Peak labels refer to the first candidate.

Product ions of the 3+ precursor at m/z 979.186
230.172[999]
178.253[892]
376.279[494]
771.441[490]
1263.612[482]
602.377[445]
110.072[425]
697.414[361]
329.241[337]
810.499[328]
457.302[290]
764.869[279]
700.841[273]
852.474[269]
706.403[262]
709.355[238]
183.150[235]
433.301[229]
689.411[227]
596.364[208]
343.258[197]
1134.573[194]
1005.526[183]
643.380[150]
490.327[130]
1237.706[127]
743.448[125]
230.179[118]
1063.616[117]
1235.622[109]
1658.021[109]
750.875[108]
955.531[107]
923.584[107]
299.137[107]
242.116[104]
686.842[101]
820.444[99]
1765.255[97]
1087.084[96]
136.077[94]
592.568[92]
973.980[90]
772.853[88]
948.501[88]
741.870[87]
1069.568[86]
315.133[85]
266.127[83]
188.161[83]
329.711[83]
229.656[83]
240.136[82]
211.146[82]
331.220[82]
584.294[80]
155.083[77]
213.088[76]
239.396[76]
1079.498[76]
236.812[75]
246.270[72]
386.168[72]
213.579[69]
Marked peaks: [(110.072, "imm. H"), (136.077, "imm. Y"), (230.172, "intact tag"), (315.133, "int QGE"), (343.258, "b1"), (376.279, "y1"), (386.168, "int AGEQ"), (433.301, "y2"), (490.327, "b2"), (596.364, "y3"), (697.414, "y4"), (700.841, "b10(2+)"), (706.403, "b4"), (764.869, "b11(2+)"), (810.499, "y5"), (820.444, "b5"), (923.584, "y6"), (948.501, "b6"), (1005.526, "b7"), (1134.573, "b8"), (1235.622, "a9"), (1237.706, "y9"), (1263.612, "b9")]
Rank 1: (+229.16)-LFTDNQGEEHQVAGEQIITYGK(+229.16) - very strong, 99%
Chemical formula: C124[13C]8H205N31[15N]2O42
Cleavages seen: 17 of 21
Protein's organism: Desulfitobacterium hafniense
Measured neutral mass: 2934.536 Da
Specificity: one end was not made by the enzyme
Order not shown by the fragments: T3-D4, V12-A13, G14-Q16

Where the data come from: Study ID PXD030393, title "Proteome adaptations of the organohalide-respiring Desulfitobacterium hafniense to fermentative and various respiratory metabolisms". The sample analysed here came from Desulfitobacterium hafniense DCB-2. Sample details: strain: DCB-2; material: cells; extract: OFF-Gel peptide fraction; fraction: 02. Digestion of the proteins employed trypsin. How were the spectra acquired? On Orbitrap Fusion Lumos, using HCD.